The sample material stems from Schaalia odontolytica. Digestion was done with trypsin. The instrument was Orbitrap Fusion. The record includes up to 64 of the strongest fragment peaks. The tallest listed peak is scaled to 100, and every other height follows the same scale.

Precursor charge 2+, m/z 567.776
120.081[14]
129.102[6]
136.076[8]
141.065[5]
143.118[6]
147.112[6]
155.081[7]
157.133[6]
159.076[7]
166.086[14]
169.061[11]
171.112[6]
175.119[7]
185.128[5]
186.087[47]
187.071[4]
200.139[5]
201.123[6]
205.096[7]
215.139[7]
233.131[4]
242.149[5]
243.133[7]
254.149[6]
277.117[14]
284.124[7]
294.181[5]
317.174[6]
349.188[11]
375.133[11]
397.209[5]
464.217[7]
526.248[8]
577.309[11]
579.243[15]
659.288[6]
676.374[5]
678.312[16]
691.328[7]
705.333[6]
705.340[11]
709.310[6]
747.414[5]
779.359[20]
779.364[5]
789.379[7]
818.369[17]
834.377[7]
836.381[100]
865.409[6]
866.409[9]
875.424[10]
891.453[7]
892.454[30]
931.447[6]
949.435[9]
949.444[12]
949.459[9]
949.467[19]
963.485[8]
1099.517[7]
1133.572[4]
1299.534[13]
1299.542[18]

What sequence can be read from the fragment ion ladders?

From precursor m/z 567.776 and charge 2+, the neutral mass comes to 1133.537 Da.

y series from the C-terminal end, starting value H2O + H+ (19.018):
y1 147.112: +128.094 = K
y3 349.188: +202.076 = a mass that would fit A + M, or D + S, or T + T
y4 464.217: +115.029 = D
y5 579.243: +115.026 = D
y6 678.312: +99.069 = V
y7 779.359: +101.047 = T
y8 836.381: +57.022 = G
y9 949.467: +113.086 = L/I
From: last y ion; to: whole peptide (MH+); difference: 185.08 = a mass that would fit A + N, or G + Q

That gives <185.08>LGTVDD<202.076>K; these steps do not settle the rest. I and L are not distinguished.

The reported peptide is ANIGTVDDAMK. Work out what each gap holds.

185.08 Da is AN, whose residues add up to 185.080.
202.076 Da is AM, whose residues add up to 202.078.
Calculated mass 1133.539 Da; observed 1133.537 Da.

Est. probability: 99%
Fragment assignments: y1 = 147.11, y3 = 349.19, y4 = 464.22, y5 = 579.24, y6 = 678.31, y7 = 779.36, y8 = 836.38, y9 = 949.47, b2 = 186.09, y1-H2O = 129.10, y8-H2O = 818.37, y9-H2O = 931.45, b2-NH3 = 169.06